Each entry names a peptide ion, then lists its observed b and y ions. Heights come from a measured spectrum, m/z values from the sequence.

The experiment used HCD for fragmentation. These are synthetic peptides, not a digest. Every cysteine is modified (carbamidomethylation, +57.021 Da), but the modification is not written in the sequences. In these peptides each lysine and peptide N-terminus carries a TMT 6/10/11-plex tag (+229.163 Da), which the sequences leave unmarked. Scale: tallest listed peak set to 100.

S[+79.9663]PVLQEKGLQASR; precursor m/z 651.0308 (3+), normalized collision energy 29
777.962=100 y12++
397.169=65 b1
175.119=13 y1
623.359=13 y9++
494.809=12 y7++
679.901=12 y10++
593.290=6 b3
631.352=5 y6
559.330=4 y8++
660.870=4 b7++
706.374=4 b4
333.188=3 y3
689.381=3 b8++
729.435=3 y11++
745.923=3 b9++
888.987=3 b12++
461.247=2 y4
809.952=2 b10++
845.471=2 b11++
262.151=1 y2
574.331=1 y5
988.610=1 y7

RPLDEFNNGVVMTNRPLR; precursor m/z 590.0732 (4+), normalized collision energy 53
356.221=100 b4++
175.119=51 y1
420.742=37 b5++
551.298=35 b7++
385.256=27 y3
711.435=18 b4
386.271=16 b1
494.277=16 b6++
608.320=11 b8++
271.182=9 y4++
636.830=8 b9++
493.782=7 y8++
193.639=6 b1++
840.478=6 b5
298.708=5 b3++
288.203=4 y2
242.166=3 b2++
444.248=3 y7++
483.324=3 b2
596.408=3 b3
987.546=3 b6
1101.589=3 b7
193.132=2 y3++
378.727=2 y6++
571.827=2 y10++
686.365=2 b10++
986.556=2 y8
1272.653=2 b9
756.448=1 y6
1215.632=1 b8

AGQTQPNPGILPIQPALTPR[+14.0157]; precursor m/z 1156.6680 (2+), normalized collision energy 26
715.394=100 b5
1006.604=45 y9
926.489=42 b7
1597.942=32 y15
1306.732=31 b11
668.409=29 y6
1119.688=25 y10
1386.847=22 y13
1193.648=21 b10
486.287=17 b3
587.335=17 b4
286.187=12 y2
301.207=9 b1
387.235=8 y3
796.468=8 y7
1644.927=8 b14
1516.869=4 b13
189.135=3 y1
358.229=3 b2
500.319=3 y4
1080.564=3 b9
1500.890=3 y14
1726.001=3 y16
693.927=2 y13++
1827.049=2 y17
1289.794=1 y12

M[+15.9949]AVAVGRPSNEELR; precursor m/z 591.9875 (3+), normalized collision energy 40
288.203=100 y2
844.416=91 y7
175.119=65 y1
699.378=49 y13++
747.363=17 y6
417.246=14 y3
618.348=13 b4
663.860=12 y12++
422.712=9 y7++
547.311=9 b3
614.326=9 y11++
660.331=8 y5
448.243=7 b2
614.837=7 b10++
377.206=6 b1
546.288=6 y4
529.273=5 y9++
679.358=4 b11++
743.880=4 b12++
578.807=3 y10++
465.773=2 b7++
500.762=2 y8++
717.417=2 b5
1397.750=2 y13
209.126=1 y3++
774.438=1 b6
800.422=1 b13++
1000.517=1 y8
1057.538=1 y9

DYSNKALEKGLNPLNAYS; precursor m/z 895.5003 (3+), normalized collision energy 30
1011.085=100 b12++
269.113=48 y2
345.197=48 b1
664.330=42 y6
690.382=39 b8++
569.319=32 b6++
625.861=29 b7++
869.011=29 b9++
533.800=23 b5++
954.064=23 b11++
897.522=19 b10++
1116.154=16 b14++
1173.175=16 b15++
508.260=10 b2
1208.694=10 b16++
454.193=6 y4
595.292=6 b3
709.335=6 b4
1059.612=6 b13++
1170.652=6 y17++
340.150=3 y3
778.373=3 y7
988.583=3 y14++
1137.630=3 b6

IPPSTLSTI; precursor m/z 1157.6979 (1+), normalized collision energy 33
815.451=100 y8
343.254=31 b1
718.398=7 y7
440.307=5 b2
725.440=4 b5
838.524=3 b6
624.392=2 b4
925.556=2 b7
1026.603=2 b8

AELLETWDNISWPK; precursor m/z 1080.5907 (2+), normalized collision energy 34
473.328=100 y2
785.461=21 b5
430.250=20 b2
543.334=19 b3
656.418=18 b4
746.440=16 y4
886.508=14 b6
659.408=13 y3
1187.615=12 b8
1072.588=10 b7
376.276=9 y1
973.567=9 y6
301.207=8 b1
1301.657=8 b9
1414.742=7 b10
1501.774=5 b11
1088.594=4 y7
1274.673=4 y8
1375.721=4 y9
859.524=3 y5
1504.763=2 y10
1617.847=1 y11
1687.853=1 b12

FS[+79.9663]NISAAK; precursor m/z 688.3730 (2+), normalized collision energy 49
376.276=100 y1
377.239=82 b1
447.313=60 y2
605.382=46 y4
518.350=32 y3
718.466=6 y5

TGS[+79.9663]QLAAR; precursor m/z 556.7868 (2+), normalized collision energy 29
175.119=100 y1
558.336=79 y5
317.193=55 y3
246.156=44 y2
796.380=33 b5
867.417=33 b6
938.455=25 b7
430.277=20 y4
331.218=9 b1
555.238=9 b3

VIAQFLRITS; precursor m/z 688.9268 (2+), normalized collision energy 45
641.418=100 b4
329.239=89 b1
442.323=56 b2
513.360=56 b3
788.487=39 b5
1048.615=16 y9
935.531=14 y8
529.340=13 b7++
901.571=13 b6
207.098=10 y2
476.283=9 y4
589.367=8 y5
736.435=6 y6
864.494=5 y7
106.050=2 y1
636.406=2 b9++
320.182=1 y3

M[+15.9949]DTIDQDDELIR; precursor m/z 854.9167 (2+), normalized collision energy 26
821.391=100 b5
888.442=96 y7
530.330=73 y4
645.357=52 y5
1217.601=49 y10
1179.504=48 b8
492.233=38 b2
1064.477=30 b7
175.119=26 y1
401.287=23 y3
1308.546=19 b9
377.206=16 b1
706.364=15 b4
1003.469=12 y8
1534.714=8 b11
1116.553=7 y9
1332.628=7 y11
1421.630=7 b10
593.280=5 b3

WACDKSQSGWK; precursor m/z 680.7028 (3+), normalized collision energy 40
762.344=100 b4
376.276=99 y1
416.250=78 b1
639.882=74 y7++
706.409=66 y4
921.499=47 y6
619.377=46 y3
487.287=39 b2
812.930=37 y10++
562.355=28 y2
834.467=19 y5
647.317=17 b3
739.877=16 b9++
777.411=16 y9++
697.396=15 y8++
667.850=14 b7++
560.305=13 b5++
603.821=12 b6++
1206.634=12 b6
711.366=11 b8++
832.916=9 b10++
1119.602=5 b5

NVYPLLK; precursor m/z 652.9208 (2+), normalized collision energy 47
344.213=100 b1
443.282=46 b2
376.276=29 y1
699.497=22 y4
606.345=20 b3
489.360=19 y2
602.444=5 y3
703.398=3 b4
862.560=3 y5
816.482=2 b5

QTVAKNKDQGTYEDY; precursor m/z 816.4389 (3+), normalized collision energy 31
786.987=100 b8++
358.229=26 b1
297.108=13 y2
459.276=13 b2
493.824=13 b5++
558.345=13 b3
875.342=13 y7
182.081=10 y1
851.017=10 b9++
1045.544=10 y14++
550.845=6 b6++
629.382=6 b4
729.474=6 b7++
879.527=6 b10++
930.051=6 b11++
945.486=6 y12++
995.020=3 y13++
1011.583=3 b12++
1076.104=3 b13++
1133.618=3 b14++